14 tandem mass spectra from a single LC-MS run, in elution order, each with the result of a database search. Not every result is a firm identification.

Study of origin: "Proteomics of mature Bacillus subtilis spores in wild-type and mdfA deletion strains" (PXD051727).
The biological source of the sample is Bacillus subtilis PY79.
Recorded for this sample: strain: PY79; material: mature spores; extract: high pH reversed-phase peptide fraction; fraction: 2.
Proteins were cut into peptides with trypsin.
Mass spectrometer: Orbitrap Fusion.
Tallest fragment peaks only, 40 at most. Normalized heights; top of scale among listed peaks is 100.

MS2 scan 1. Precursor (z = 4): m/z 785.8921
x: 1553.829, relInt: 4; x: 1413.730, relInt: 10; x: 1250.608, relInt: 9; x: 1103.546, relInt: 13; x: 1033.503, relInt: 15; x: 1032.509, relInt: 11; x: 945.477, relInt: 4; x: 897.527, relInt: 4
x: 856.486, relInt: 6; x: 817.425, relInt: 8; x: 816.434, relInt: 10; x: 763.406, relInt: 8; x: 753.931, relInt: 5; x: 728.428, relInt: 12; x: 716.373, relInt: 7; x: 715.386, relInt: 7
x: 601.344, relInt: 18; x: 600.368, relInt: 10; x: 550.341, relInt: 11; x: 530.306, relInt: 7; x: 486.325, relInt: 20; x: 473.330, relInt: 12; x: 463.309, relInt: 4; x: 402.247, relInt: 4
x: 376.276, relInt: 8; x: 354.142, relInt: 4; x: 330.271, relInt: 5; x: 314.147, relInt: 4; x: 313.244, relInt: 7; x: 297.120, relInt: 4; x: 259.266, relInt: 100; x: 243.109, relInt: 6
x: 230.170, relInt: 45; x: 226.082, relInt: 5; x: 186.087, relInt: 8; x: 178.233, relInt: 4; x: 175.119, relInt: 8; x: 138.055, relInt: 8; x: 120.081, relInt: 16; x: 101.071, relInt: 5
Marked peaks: 175.119 -> y1, 402.247 -> y3, 530.306 -> y4, 601.344 -> y5, 716.373 -> y6, 817.425 -> y7, 1033.503 -> y9, 486.325 -> b2, 600.368 -> b3, 728.428 -> b4, 856.486 -> b5, 945.477 -> b16²⁺, 330.271 -> a1, 243.109 -> internal-GQG, 314.147 -> internal-QGQ, 101.071 -> imm(Q), 120.081 -> imm(F), 230.170 -> tag ion
Leading candidate: K(tmt)QNQQSAAGQGQFGTEFASETDAQQVR
Confidence in the match: very likely
Next best: (tmt)-KQNQQSAAGQGQFGTEFASETDAQQVR - long shot
The site of the modification is ambiguous.
Modifications: a TMT 6/10/11-plex tag on K1 | Formula: C128[13C]4H207N40[15N]O48 | Explained intensity: 44% | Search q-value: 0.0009 | Observed mass: 3139.539 Da | Order not fixed by the main ion series: K1-Q2, S6-E16, F17-A18, S19-E20, Q25-V26

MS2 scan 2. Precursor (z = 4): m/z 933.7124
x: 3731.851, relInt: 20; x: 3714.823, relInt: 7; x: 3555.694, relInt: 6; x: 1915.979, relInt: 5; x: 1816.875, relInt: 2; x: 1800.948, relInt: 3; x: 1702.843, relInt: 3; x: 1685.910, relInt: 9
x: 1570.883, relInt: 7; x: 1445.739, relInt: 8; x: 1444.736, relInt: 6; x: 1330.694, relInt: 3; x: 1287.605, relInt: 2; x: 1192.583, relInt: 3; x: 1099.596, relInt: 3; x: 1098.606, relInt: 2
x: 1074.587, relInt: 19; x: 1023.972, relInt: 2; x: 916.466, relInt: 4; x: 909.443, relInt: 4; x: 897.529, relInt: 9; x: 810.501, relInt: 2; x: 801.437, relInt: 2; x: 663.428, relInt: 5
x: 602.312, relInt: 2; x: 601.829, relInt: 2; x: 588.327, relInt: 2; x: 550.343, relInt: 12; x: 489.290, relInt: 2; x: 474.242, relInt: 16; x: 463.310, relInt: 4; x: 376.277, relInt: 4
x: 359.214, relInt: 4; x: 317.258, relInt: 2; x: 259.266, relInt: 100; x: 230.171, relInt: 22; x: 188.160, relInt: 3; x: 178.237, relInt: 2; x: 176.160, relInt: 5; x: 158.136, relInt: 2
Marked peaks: 376.277 -> y1, 463.310 -> y2, 550.343 -> y3, 663.428 -> y4, 810.501 -> y5, 897.529 -> y6, 1098.606 -> y8, 1570.883 -> y10, 1685.910 -> y11, 1800.948 -> y12, 359.214 -> b1, 474.242 -> b2, 601.829 -> b6²⁺, 1330.694 -> b7, 1445.739 -> b8, 1702.843 -> b10, 909.443 -> b11²⁺, 1023.972 -> b13²⁺, 1192.583 -> y17-H2O²⁺, 3731.851 -> precursor, 588.327 -> internal-N(deam)DK(tmt), 230.171 -> tag ion
Leading candidate: (tmt)-EDQK(tmt)NEQN(deam)QEDNN(deam)DK(tmt)DSNSFISSK(tmt)
Confidence in the match: likely
Next best: (tmt)-EDQK(tmt)NEQNQEDN(deam)N(deam)DK(tmt)DSNSFISSK(tmt) - long shot; (tmt)-EDQK(tmt)N(deam)EQNQEDNN(deam)DK(tmt)DSNSFISSK(tmt) - long shot; (tmt)-EDQK(tmt)NEQN(deam)QEDN(deam)NDK(tmt)DSNSFISSK(tmt) - long shot
The site of the modification is ambiguous.
Observed mass: 3730.820 Da

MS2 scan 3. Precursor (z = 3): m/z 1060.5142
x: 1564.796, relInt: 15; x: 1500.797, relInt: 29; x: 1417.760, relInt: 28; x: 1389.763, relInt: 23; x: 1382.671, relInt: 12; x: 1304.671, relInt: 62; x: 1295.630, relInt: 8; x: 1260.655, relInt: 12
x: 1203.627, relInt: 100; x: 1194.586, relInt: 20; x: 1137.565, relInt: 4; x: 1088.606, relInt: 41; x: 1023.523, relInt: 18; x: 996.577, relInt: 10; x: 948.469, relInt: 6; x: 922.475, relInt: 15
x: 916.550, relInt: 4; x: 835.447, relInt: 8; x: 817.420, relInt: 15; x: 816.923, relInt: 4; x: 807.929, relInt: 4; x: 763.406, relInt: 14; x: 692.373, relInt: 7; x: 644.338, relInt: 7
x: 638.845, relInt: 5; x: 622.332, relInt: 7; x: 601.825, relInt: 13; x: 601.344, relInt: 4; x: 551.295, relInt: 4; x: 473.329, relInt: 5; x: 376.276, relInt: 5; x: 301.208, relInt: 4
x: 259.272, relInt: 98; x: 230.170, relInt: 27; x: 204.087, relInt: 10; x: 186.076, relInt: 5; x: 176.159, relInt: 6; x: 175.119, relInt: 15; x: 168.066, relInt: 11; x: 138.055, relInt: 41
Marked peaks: 175.119 -> y1, 551.295 -> y5, 622.332 -> y6, 835.447 -> y9, 922.475 -> y10, 1023.523 -> y11, 1137.565 -> y12, 1194.586 -> y13, 1295.630 -> y14, 1382.671 -> y15, 301.208 -> b1, 916.550 -> b4, 1088.606 -> b6, 1203.627 -> b7, 1304.671 -> b8, 1417.760 -> b9, 1564.796 -> b10, 1500.797 -> b10-CH4SO, 1389.763 -> a9, 230.170 -> tag ion
Leading candidate: (tmt)-AK(tmt)EEGN(deam)DTIM(ox)C(cam)ASTGNTSAAAAAYAAR with an M+2 precursor
Confidence in the match: very likely
Modifications: a TMT 6/10/11-plex tag on the N-terminus, a TMT 6/10/11-plex tag on K2, deamidation on N6, oxidation on M10 and carbamidomethylation on C11 | Formula: C124[13C]8H215N35[15N]2O49S2 | Explained intensity: 61% | Observed mass: 3178.521 Da (M+2 peak) | Order not fixed by the main ion series: K2-E4, G5-N6, C11-A12, A23-A26

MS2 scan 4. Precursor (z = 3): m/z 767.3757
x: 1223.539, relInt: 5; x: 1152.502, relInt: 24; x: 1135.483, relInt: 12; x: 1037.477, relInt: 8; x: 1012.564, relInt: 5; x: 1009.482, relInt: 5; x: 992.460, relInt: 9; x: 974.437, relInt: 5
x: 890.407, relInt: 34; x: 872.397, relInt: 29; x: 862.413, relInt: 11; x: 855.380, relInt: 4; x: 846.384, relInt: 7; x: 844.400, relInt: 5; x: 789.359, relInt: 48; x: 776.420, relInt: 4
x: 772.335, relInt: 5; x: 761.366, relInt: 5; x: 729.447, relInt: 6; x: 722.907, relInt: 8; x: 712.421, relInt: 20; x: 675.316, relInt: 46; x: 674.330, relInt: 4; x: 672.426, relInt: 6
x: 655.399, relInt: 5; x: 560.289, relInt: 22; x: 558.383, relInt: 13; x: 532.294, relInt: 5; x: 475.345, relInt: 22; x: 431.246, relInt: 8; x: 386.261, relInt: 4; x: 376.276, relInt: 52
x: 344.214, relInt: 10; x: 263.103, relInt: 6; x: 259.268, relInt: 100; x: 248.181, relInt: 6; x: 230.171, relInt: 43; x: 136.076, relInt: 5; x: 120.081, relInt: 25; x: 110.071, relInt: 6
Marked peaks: 376.276 -> y1, 475.345 -> y2, 344.214 -> b1, 431.246 -> b2, 560.289 -> b3, 675.316 -> b4, 789.359 -> b5, 890.407 -> b6, 1037.477 -> b7, 1152.502 -> b8, 1223.539 -> b9, 862.413 -> y14-NH3²⁺, 772.335 -> b5-NH3, 872.397 -> b6-H2O, 1135.483 -> b8-NH3, 532.294 -> a3, 761.366 -> a5, 1009.482 -> a7, 263.103 -> internal-FD, 120.081 -> imm(F), 230.171 -> tag ion
Leading candidate: (tmt)-NSEN(deam)NTFDASNVGNMVK(tmt)
Confidence in the match: likely
Next best: (tmt)-NSENN(deam)TFDASNVGNMVK(tmt) - long shot
The site of the modification is ambiguous.
Observed mass: 2299.105 Da

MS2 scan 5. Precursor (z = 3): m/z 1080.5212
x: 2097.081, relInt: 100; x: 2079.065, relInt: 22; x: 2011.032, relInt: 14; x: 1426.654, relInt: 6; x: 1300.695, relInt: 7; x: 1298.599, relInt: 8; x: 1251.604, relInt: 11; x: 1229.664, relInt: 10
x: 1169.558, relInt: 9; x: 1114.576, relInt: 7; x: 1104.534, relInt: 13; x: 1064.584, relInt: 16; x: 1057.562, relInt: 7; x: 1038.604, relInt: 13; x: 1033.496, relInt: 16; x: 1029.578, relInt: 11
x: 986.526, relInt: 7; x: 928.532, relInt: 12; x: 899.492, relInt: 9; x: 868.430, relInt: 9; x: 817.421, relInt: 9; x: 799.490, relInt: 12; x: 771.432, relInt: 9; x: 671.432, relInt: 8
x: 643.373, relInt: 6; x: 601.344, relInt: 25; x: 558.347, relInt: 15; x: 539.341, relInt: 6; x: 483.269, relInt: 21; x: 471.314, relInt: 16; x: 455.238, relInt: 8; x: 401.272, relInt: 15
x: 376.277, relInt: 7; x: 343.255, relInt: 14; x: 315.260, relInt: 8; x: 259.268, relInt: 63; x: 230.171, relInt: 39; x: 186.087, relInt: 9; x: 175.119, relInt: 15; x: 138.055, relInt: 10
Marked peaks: 175.119 -> y1, 601.344 -> y5, 1114.576 -> b7, 1104.534 -> b18²⁺, 558.347 -> a2, 230.171 -> tag ion
Leading candidate: (tmt)-K(succ)QNQQSAAGQGQFGTEFASETNAQQVR
Confidence in the match: toss-up
Observed mass: 3238.542 Da

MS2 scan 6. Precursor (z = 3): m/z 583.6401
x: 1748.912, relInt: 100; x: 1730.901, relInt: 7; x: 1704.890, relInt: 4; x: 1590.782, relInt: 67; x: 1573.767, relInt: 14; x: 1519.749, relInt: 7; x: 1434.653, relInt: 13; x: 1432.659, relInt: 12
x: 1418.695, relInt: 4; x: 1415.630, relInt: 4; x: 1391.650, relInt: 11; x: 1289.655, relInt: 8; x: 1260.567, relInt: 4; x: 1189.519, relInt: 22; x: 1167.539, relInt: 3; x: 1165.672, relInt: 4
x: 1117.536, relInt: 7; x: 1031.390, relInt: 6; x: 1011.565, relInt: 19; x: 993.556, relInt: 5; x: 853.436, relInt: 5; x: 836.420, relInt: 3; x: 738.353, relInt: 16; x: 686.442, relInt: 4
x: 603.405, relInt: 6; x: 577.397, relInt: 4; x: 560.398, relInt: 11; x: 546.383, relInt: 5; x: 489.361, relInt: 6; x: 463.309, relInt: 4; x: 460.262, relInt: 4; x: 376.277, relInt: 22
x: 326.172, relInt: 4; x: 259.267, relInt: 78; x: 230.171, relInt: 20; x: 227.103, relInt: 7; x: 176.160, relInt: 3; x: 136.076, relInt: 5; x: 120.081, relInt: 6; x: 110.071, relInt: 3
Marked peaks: 376.277 -> y1, 489.361 -> y2, 560.398 -> y3, 1011.565 -> y7, 1289.655 -> y9, 1418.695 -> y10, 460.262 -> b2, 738.353 -> b4, 1189.519 -> b8, 1260.567 -> b9, 993.556 -> y7-H2O, 1748.912 -> precursor, 136.076 -> imm(Y), 230.171 -> tag ion
Leading candidate: (tmt)-TEYDQVSDALK(tmt), carrying a sodium ion in place of a proton (+21.982 Da) at an undetermined site
Confidence in the match: very likely
Observed mass: 1747.898 Da

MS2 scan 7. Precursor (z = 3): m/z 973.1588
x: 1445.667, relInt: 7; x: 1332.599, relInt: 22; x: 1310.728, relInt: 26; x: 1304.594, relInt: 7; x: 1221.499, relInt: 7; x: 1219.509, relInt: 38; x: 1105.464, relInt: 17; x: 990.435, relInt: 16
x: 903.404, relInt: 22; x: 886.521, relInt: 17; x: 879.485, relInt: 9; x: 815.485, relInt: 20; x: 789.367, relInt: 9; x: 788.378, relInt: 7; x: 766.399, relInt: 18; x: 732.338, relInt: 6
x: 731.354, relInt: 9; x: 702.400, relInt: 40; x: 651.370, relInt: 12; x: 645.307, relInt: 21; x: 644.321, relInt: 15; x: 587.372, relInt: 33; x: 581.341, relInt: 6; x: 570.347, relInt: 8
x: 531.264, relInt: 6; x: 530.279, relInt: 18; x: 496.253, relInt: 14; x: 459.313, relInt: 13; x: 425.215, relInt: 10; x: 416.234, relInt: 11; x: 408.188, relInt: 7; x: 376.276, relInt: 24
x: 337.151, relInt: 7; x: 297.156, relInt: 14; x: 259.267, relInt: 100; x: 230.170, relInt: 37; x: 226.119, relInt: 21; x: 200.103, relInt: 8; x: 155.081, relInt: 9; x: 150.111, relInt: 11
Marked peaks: 376.276 -> y1, 651.370 -> y3, 766.399 -> y4, 879.485 -> y5, 416.234 -> b2, 530.279 -> b3, 644.321 -> b4, 731.354 -> b5, 788.378 -> b6, 903.404 -> b7, 990.435 -> b8, 459.313 -> y2-CH4SO, 587.372 -> y3-CH4SO, 702.400 -> y4-CH4SO, 815.485 -> y5-CH4SO, 886.521 -> y6-CH4SO, 1310.728 -> y11-CH4SO, 200.103 -> internal-GAA, 226.119 -> internal-PGA, 297.156 -> internal-PGAA, 425.215 -> internal-PGAAQ, 496.253 -> internal-PGAAQA, 230.170 -> tag ion
Leading candidate: (tmt)-AN(deam)NNSGN(deam)SNNLLVPGAAQAIDQM(ox)K(tmt)
Confidence in the match: toss-up
Next best: (tmt)-AN(deam)NN(deam)SGNSNNLLVPGAAQAIDQM(ox)K(tmt) - long shot; (tmt)-AN(deam)N(deam)NSGNSNNLLVPGAAQAIDQM(ox)K(tmt) - long shot
The site of the modification is ambiguous.
Observed mass: 2916.455 Da

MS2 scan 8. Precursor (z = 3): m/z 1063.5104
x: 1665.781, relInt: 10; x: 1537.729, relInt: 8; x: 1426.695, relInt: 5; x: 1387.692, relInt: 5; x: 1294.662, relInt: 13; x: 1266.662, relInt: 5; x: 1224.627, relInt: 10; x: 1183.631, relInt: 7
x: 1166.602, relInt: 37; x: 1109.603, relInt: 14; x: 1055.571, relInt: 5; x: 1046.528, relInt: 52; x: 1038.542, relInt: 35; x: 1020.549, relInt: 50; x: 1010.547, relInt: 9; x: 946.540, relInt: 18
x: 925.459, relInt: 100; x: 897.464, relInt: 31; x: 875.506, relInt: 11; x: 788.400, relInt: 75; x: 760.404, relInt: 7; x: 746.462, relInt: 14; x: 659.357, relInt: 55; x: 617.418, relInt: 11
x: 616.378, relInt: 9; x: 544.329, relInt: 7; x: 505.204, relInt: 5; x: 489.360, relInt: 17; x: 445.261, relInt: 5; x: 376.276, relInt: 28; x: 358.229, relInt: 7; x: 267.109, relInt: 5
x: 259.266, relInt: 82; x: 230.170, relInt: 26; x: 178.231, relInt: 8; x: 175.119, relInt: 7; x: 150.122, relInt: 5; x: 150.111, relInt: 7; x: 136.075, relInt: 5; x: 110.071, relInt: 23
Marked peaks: 376.276 -> y1, 489.360 -> y2, 617.418 -> y3, 746.462 -> y4, 875.506 -> y5, 946.540 -> y6, 1109.603 -> y7, 1224.627 -> y8, 1387.692 -> y9, 358.229 -> b1, 445.261 -> b2, 544.329 -> b3, 659.357 -> b4, 788.400 -> b5, 925.459 -> b6, 1038.542 -> b7, 1166.602 -> b8, 1294.662 -> b9, 1537.729 -> b11-CH4SO, 1665.781 -> b12-CH4SO, 760.404 -> a5, 897.464 -> a6, 1010.547 -> a7, 1266.662 -> a9, 267.109 -> internal-EH, 110.071 -> imm(H), 136.075 -> imm(Y), 230.170 -> tag ion
Leading candidate: (tmt)-QSVDEHLQQC(cam)M(ox)QAYDYAEEQLK(tmt) with an M+1 precursor
Confidence in the match: near certain
Modifications: a TMT 6/10/11-plex tag on the N-terminus, carbamidomethylation on C10, oxidation on M11 and a TMT 6/10/11-plex tag on K22 | Formula: C130[13C]8H213N33[15N]2O47S2 | Explained intensity: 71% | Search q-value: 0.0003 | Observed mass: 3187.509 Da (M+1 peak) | Order not fixed by the main ion series: C10-A13

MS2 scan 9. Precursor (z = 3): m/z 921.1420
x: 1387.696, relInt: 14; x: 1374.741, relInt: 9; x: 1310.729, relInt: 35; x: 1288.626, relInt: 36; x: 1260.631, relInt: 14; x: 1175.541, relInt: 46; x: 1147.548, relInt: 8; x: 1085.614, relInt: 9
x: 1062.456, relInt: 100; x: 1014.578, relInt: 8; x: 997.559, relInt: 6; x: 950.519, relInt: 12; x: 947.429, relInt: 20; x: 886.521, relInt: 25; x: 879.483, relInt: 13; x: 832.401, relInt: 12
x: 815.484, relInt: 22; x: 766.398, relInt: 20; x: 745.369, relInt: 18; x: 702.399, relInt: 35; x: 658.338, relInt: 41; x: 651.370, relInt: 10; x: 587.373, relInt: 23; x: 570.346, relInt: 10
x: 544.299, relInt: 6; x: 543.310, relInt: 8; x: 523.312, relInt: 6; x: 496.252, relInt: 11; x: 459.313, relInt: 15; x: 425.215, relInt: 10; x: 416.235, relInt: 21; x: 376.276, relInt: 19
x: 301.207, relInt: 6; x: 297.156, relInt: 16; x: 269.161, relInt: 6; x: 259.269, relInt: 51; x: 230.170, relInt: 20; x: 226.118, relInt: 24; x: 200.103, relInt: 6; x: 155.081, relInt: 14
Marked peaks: 376.276 -> y1, 523.312 -> y2, 651.370 -> y3, 766.398 -> y4, 879.483 -> y5, 950.519 -> y6, 301.207 -> b1, 416.235 -> b2, 544.299 -> b3, 658.338 -> b4, 745.369 -> b5, 832.401 -> b6, 947.429 -> b7, 1062.456 -> b8, 1175.541 -> b9, 1288.626 -> b10, 1387.696 -> b11, 459.313 -> y2-CH4SO, 587.373 -> y3-CH4SO, 702.399 -> y4-CH4SO, 815.484 -> y5-CH4SO, 886.521 -> y6-CH4SO, 1014.578 -> y7-CH4SO, 1085.614 -> y8-CH4SO, 1310.729 -> y11-CH4SO, 1147.548 -> a9, 1260.631 -> a10, 155.081 -> internal-PG, 200.103 -> internal-AQ, 226.118 -> internal-PGA, 297.156 -> internal-PGAA, 425.215 -> internal-PGAAQ, 496.252 -> internal-PGAAQA, 230.170 -> tag ion
Leading candidate: (tmt)-AN(deam)QNSSN(deam)DLLVPGAAQAIDQM(ox)K(tmt)
Confidence in the match: very likely
Next best: (tmt)-ANQN(deam)SSN(deam)DLLVPGAAQAIDQM(ox)K(tmt) - long shot
The site of the modification is ambiguous.
Modifications: a TMT 6/10/11-plex tag on the N-terminus, deamidation on N2, deamidation on N7, oxidation on M21 and a TMT 6/10/11-plex tag on K22 | Formula: C110[13C]8H195N29[15N]2O42S | Explained intensity: 89% | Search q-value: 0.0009 | Observed mass: 2760.404 Da | Order not fixed by the main ion series: P12-Q16

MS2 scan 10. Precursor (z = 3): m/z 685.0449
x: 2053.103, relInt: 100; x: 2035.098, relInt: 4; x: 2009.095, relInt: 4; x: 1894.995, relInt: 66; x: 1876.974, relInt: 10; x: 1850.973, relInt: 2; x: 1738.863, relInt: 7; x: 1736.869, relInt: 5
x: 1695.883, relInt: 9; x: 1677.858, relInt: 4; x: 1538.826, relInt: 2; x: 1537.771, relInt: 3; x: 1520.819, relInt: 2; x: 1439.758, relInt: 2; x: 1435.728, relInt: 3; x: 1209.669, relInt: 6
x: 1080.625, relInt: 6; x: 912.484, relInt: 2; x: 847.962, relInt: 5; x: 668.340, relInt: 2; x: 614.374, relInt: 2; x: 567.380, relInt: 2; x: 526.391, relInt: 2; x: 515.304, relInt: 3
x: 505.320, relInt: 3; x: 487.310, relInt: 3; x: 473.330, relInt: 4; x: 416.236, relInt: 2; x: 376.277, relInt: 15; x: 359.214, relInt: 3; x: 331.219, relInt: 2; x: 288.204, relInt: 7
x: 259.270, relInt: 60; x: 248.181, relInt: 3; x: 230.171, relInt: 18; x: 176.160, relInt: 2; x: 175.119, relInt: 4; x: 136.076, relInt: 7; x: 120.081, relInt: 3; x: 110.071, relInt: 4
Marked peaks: 376.277 -> y1, 505.320 -> y2, 1209.669 -> y8, 1439.758 -> y10, 1538.826 -> y11, 847.962 -> y13²⁺, 359.214 -> b1, 416.236 -> b2, 515.304 -> b3, 614.374 -> b4, 1435.728 -> b11, 1677.858 -> b13, 1520.819 -> y11-H2O, 331.219 -> a1, 487.310 -> a3, 230.171 -> tag ion
Leading candidate: (tmt)-EGVVTEEVVQNIEK(tmt) with a sodium ion in place of a proton (+21.982 Da); the site is not settled
Confidence in the match: toss-up
Observed mass: 2052.113 Da

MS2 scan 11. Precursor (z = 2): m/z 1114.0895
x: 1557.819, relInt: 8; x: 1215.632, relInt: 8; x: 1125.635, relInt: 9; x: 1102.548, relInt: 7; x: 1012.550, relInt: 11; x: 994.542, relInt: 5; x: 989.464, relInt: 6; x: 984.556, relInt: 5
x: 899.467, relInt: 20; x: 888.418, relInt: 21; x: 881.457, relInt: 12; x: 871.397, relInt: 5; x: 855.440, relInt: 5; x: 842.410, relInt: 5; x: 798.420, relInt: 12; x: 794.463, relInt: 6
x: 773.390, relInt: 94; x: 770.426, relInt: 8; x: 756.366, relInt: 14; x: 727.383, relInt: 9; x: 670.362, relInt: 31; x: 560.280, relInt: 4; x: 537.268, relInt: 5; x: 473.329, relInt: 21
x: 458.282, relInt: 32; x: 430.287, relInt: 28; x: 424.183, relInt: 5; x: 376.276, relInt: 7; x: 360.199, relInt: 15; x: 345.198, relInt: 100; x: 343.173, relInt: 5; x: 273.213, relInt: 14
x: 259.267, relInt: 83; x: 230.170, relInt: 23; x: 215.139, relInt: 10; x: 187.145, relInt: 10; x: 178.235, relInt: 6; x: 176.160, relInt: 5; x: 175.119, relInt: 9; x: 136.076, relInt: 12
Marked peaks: 175.119 -> y1, 360.199 -> y3, 560.280 -> y5, 773.390 -> y7, 888.418 -> y8, 989.464 -> y9, 1102.548 -> y10, 1215.632 -> y11, 1557.819 -> y15, 345.198 -> b1, 458.282 -> b2, 670.362 -> b4, 727.383 -> b5, 798.420 -> b6, 899.467 -> b7, 1012.550 -> b8, 1125.635 -> b9, 343.173 -> y3-NH3, 756.366 -> y7-NH3, 871.397 -> y8-NH3, 881.457 -> b7-H2O, 994.542 -> b8-H2O, 430.287 -> a2, 770.426 -> a6, 984.556 -> a8, 187.145 -> internal-TI-CO, 215.139 -> internal-TI, 230.170 -> tag ion
Leading candidate: (tmt)-DLPDGATIILTN(deam)NVAEQGR
Confidence in the match: near certain
Modifications: a TMT 6/10/11-plex tag on the N-terminus and deamidation on N12 | Formula: C92[13C]4H160N25[15N]O34 | Explained intensity: 75% | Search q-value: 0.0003 | Observed mass: 2226.164 Da | Order not fixed by the main ion series: P3-D4, N13-V14, A15-E16, Q17-G18

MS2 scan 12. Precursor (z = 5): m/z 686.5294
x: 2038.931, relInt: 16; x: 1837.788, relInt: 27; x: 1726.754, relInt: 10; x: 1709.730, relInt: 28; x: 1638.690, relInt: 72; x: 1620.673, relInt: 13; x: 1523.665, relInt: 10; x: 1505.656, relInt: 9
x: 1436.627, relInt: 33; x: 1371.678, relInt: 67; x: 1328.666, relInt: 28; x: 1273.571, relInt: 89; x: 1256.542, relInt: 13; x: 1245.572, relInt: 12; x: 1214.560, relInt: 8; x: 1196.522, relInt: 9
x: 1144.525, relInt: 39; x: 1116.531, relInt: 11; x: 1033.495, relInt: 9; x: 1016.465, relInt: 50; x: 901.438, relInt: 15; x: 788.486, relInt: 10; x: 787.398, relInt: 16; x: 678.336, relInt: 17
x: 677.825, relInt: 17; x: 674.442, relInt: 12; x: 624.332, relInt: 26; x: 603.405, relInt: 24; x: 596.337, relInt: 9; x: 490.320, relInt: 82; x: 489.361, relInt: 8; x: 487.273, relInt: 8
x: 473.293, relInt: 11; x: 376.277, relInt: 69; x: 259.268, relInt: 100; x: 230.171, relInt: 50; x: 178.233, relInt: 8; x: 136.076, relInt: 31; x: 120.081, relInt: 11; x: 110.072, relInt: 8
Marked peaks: 376.277 -> y1, 490.320 -> y2, 603.405 -> y3, 674.442 -> y4, 788.486 -> y5, 487.273 -> b2, 624.332 -> b3, 787.398 -> b4, 901.438 -> b5, 1016.465 -> b6, 1144.525 -> b7, 1273.571 -> b8, 1436.627 -> b9, 1523.665 -> b10, 1638.690 -> b11, 1709.730 -> b12, 1837.788 -> b13, 473.293 -> y2-NH3, 1256.542 -> b8-NH3, 1505.656 -> b10-H2O, 1620.673 -> b11-H2O, 596.337 -> a3, 1116.531 -> a7, 1245.572 -> a8, 110.072 -> imm(H), 136.076 -> imm(Y), 230.171 -> tag ion
Leading candidate: (tmt)-QEHYNDQEYSDAQM(ox)QLEDAVNALNK(tmt) with an M+1 precursor
Confidence in the match: near certain
Modifications: a TMT 6/10/11-plex tag on the N-terminus, oxidation on M14 and a TMT 6/10/11-plex tag on K25 | Formula: C139[13C]8H225N37[15N]2O53S | Explained intensity: 72% | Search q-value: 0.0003 | Observed mass: 3427.611 Da (M+1 peak) | Order not fixed by the main ion series: Q1-E2, M14-V20

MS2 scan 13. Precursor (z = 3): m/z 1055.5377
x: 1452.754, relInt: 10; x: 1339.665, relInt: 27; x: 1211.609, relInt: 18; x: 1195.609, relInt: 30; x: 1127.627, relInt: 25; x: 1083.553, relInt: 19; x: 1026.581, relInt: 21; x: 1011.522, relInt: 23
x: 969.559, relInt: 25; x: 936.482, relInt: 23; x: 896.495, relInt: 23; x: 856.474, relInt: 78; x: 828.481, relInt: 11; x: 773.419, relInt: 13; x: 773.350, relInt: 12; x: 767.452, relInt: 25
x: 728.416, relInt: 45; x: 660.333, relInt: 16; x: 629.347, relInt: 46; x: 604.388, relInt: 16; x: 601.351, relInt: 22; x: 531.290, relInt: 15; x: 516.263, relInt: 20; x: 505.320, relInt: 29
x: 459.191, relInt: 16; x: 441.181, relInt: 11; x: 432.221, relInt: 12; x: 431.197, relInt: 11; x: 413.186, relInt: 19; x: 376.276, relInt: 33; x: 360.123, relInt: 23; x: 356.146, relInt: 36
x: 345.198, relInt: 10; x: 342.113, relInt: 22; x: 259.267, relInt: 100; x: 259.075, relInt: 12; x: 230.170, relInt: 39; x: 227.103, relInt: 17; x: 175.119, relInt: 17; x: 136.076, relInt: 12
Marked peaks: 376.276 -> y1, 505.320 -> y2, 604.388 -> y3, 767.452 -> y4, 896.495 -> y5, 1011.522 -> y6, 1195.609 -> y8, 345.198 -> b1, 516.263 -> b3, 629.347 -> b4, 728.416 -> b5, 856.474 -> b6, 969.559 -> b7, 1026.581 -> b8, 1127.627 -> b9, 601.351 -> a4, 828.481 -> a6, 227.103 -> internal-PE, 356.146 -> internal-PEE, 136.076 -> imm(Y), 230.170 -> tag ion
Leading candidate: (tmt)-DGNIVQIGTPEEILM(ox)NPSN(deam)EYVEK(tmt)
Confidence in the match: very likely
Modifications: a TMT 6/10/11-plex tag on the N-terminus, oxidation on M15, deamidation on N19 and a TMT 6/10/11-plex tag on K24 | Formula: C132[13C]8H224N30[15N]2O48S | Explained intensity: 60% | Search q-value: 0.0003 | Observed mass: 3163.591 Da | Order not fixed by the main ion series: G2-N3, P10-N16, P17-S18

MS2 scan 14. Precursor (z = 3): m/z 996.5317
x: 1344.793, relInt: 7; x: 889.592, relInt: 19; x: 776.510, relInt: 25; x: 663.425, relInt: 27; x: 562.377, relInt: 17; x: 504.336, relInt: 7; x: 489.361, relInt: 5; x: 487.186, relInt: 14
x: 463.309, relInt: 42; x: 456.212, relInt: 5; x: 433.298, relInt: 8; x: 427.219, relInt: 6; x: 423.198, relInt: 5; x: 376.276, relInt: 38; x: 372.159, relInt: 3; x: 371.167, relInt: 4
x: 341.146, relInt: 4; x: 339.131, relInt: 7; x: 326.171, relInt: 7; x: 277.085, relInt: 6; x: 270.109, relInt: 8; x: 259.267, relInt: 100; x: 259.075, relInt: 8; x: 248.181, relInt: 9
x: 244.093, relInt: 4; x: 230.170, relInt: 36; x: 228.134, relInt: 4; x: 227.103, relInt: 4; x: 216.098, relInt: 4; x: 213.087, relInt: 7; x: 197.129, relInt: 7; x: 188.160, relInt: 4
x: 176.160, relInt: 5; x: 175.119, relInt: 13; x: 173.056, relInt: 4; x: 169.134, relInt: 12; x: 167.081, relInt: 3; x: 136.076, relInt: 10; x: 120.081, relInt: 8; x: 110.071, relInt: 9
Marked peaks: 376.276 -> y1, 463.309 -> y2, 562.377 -> y3, 663.425 -> y4, 776.510 -> y5, 889.592 -> y6, 1344.793 -> y11, 277.085 -> b2, 213.087 -> b2-CH4SO, 259.075 -> b2-H2O, 326.171 -> b3-CH4SO, 372.159 -> b3-H2O, 487.186 -> b4-H2O, 270.109 -> internal-GDP, 427.219 -> internal-PVET, 456.212 -> internal-PDGSV, 230.170 -> tag ion
Leading candidate: EM(ox)IDVNTIIGDPVETPDGSVILTVSK(tmt)
Confidence in the match: very likely
Modifications: oxidation on M2 and a TMT 6/10/11-plex tag on K26 | Formula: C127[13C]4H220N29[15N]O46S | Explained intensity: 53% | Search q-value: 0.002 | Observed mass: 2986.573 Da | Order not fixed by the main ion series: E1-M2, I3-T15, P16-V20